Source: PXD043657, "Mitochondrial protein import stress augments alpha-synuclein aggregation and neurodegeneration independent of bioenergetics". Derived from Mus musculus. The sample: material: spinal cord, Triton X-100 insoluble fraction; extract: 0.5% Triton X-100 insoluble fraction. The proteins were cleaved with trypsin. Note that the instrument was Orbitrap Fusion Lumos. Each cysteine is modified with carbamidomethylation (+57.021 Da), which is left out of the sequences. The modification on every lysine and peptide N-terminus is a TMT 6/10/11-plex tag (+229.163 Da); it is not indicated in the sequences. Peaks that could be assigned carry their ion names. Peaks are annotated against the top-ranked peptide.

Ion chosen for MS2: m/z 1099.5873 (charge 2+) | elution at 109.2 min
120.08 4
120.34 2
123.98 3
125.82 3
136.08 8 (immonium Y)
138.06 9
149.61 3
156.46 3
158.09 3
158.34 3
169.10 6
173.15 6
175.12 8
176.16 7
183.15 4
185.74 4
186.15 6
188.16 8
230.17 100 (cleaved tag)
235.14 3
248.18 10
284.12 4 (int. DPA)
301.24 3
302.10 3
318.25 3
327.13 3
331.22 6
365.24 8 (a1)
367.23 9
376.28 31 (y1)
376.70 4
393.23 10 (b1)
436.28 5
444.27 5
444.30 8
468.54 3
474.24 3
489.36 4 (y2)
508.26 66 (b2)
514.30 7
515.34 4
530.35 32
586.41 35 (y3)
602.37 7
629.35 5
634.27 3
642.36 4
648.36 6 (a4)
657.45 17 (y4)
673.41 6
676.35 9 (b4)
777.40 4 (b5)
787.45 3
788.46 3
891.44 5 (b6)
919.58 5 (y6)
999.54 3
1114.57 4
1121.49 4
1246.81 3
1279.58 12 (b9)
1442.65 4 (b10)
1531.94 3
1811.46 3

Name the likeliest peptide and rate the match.
YDPATNSWDYVAPLK, 0.99
Further peaks fit a co-eluting peptide: TLASAGGPDNLVLLDPGK (2+, m/z 1098.64): b2 at 444.30, b3 at 515.34, y3 at 530.35, b4 at 602.37, b5 at 673.41, b7 at 787.45, b9 at 999.54